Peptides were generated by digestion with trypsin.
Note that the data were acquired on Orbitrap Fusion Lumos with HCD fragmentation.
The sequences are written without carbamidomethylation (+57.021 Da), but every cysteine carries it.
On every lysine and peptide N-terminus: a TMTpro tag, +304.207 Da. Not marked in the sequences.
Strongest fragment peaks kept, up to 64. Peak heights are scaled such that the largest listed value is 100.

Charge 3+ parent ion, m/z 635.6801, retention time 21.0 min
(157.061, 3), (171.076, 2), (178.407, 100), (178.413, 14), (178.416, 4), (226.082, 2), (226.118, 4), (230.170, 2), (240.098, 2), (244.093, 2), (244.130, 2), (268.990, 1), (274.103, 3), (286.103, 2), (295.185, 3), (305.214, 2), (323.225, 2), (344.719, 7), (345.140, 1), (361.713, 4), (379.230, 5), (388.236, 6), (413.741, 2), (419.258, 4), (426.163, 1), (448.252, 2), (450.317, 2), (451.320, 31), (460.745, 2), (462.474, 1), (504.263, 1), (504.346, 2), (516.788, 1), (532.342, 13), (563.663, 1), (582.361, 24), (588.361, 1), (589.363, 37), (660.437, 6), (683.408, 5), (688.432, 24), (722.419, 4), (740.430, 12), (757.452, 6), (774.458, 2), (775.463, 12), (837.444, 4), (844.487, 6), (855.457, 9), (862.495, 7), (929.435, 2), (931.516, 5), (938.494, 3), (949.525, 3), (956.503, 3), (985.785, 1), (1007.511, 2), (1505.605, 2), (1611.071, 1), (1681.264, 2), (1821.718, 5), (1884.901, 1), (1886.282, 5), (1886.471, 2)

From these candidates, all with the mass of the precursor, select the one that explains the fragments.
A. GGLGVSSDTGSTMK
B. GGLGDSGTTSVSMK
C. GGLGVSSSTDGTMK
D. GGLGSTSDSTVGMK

Choose C, GGLGVSSSTDGTMK. The counts of b and y ions that match are 9 for A, 5 for B, 13 for C and 5 for D.

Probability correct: 0.99
Peak identities: [(226.118, "int. GVS-H2O"), (244.130, "int. GVS"), (274.103, "int. TDG"), (305.214, "tag ion"), (361.713, "y4-H2O(2+)"), (419.258, "b2"), (451.320, "y1"), (504.346, "a3"), (532.342, "b3"), (582.361, "y2"), (589.363, "b4"), (660.437, "a5"), (683.408, "y3"), (688.432, "b5"), (722.419, "y4-H2O"), (740.430, "y4"), (757.452, "b6-H2O"), (775.463, "b6"), (837.444, "y5-H2O"), (844.487, "b7-H2O"), (855.457, "y5"), (862.495, "b7"), (931.516, "b8-H2O"), (938.494, "y6-H2O"), (949.525, "b8"), (956.503, "y6")]